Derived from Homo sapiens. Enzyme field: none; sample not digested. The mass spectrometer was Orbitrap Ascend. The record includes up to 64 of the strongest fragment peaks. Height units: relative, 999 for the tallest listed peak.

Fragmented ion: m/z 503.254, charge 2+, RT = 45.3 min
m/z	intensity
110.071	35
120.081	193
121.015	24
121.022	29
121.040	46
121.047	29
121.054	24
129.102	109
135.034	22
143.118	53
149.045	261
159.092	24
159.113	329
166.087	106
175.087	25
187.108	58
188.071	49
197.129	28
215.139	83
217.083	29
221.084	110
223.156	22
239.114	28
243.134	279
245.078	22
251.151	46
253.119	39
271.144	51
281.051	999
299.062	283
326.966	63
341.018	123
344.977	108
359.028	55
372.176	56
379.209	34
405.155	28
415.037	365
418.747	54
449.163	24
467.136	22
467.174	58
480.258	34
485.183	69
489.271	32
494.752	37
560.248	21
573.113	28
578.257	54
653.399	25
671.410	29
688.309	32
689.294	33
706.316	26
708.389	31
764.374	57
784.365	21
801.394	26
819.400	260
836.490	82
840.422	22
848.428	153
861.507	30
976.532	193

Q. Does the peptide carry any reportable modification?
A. Nope.

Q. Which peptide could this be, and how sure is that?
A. SVIQHTSSF
Match confidence: very strong

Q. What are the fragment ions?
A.
- H immonium, 110.071
- F immonium, 120.081
- a2, 159.113
- y1, 166.087
- b2, 187.108
- y2, 253.119
- int. IQH, 379.209
- int. IQHT, 480.258
- y5-H2O, 560.248
- y5, 578.257
- y6-H2O, 688.309
- y6-NH3, 689.294
- y6, 706.316
- y7-H2O, 801.394
- y7, 819.400
- b8, 840.422

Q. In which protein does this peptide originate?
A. Transcription factor HIVEP3 (HIVEP3, Q5T1R4), residues 798 to 806.

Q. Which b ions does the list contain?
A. b2 and b8.

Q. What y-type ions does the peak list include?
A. y1, y2, y5, y6 and y7.